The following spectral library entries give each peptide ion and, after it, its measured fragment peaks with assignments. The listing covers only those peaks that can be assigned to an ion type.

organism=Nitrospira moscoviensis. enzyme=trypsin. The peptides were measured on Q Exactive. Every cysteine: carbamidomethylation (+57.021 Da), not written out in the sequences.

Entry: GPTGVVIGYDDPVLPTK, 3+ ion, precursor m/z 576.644
127.086 88 a2
129.102 380 y1-H2O
130.085 223 y1-NH3
136.075 999 imm. Y
147.112 373 y1
155.080 116 b2
238.116 93 b3-H2O
240.134 68 int(TGV-H2O)
248.160 143 y2
256.128 89 b3
258.144 67 int(TGV)
313.151 86 b4
327.200 144 y3-H2O
327.712 262 y6++
336.115 69 int(GYD)
345.211 884 y3
355.196 73 int(PTGV)
384.224 166 a5
394.121 67 int(YDD)
394.206 69 b5-H2O
412.218 125 b5
440.285 70 y4-H2O
451.144 77 int(GYDD)
458.295 305 y4
483.291 125 a6
511.286 121 b6
557.364 154 y5
654.414 331 y6
Confidence: 0.99

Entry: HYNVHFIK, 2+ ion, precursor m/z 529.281
84.081 180 imm. K-NH3
86.097 230 imm. L/I
110.071 999 imm. H
120.080 389 imm. F
129.102 403 y1-H2O
130.086 106 y1-NH3
147.112 166 y1
260.196 83 y2
273.134 134 a2
301.128 109 b2
326.152 443 b5++
399.686 85 b6++
514.237 219 b4
651.297 100 b5
920.488 75 y7
Confidence: 0.99

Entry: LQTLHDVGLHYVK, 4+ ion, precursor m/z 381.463
110.071 999 imm. H
129.102 260 y1-H2O
130.086 165 y1-NH3
136.075 196 imm. Y
147.112 163 y1
246.180 52 y2
273.654 111 y4++
308.168 66 int(GLH)
356.522 50 y9+++
409.241 61 y3
716.406 48 y6
847.422 48 b8-NH3
Confidence: 0.99